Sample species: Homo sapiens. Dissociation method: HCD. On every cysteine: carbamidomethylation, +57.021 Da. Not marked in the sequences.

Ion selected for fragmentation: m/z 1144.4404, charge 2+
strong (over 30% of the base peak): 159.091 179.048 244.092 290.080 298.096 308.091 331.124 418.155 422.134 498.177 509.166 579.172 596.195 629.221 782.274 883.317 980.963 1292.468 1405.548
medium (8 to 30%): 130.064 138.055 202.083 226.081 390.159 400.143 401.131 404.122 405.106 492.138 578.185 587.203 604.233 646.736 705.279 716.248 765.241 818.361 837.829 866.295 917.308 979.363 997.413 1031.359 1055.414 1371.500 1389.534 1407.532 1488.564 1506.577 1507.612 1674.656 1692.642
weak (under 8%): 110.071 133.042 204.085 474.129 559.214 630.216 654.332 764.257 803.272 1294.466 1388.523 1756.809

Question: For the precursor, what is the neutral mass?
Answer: By the relation M = (m/z − 1.00728) × 2, M is 2286.866 Da.

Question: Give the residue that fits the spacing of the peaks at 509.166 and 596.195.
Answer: The interval measures 87.029 and matches serine (S), residue mass 87.032.

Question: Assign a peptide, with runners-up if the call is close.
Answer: HCAEMSSNNNFLTWSSNEC (0.99)

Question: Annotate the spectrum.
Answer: imm H at 110.071 | imm C(cam) at 133.042 | imm W at 159.091 | y1 at 179.048 | SN internal at 202.083 | NE-H2O internal at 226.081 | NE internal at 244.092 | y2-H2O at 290.080 | b2 at 298.096 | y2 at 308.091 | SNE internal at 331.124 | y3-H2O at 404.122 | y3-NH3 at 405.106 | SSNE internal at 418.155 | y3 at 422.134 | y4-NH3 at 492.138 | b4 at 498.177 | y4 at 509.166 | y5-H2O at 578.185 | y5-NH3 at 579.172 | y5 at 596.195 | b5 at 629.221 | b11^2+ at 646.736 | b6 at 716.248 | y6-H2O at 764.257 | y6-NH3 at 765.241 | y6 at 782.274 | b7 at 803.272 | b14-H2O^2+ at 837.829 | y7-NH3 at 866.295 | y7 at 883.317 | b8 at 917.308 | y8-NH3 at 979.363 | b9 at 1031.359 | b18^2+ at 1055.414 | b11 at 1292.468 | b12-NH3 at 1388.523 | b12-NH3 iso1 at 1389.534 | b12 at 1405.548 | b14-H2O at 1674.656

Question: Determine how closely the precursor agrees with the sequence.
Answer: A theoretical m/z of 1144.4437 puts the error at -2.9 ppm.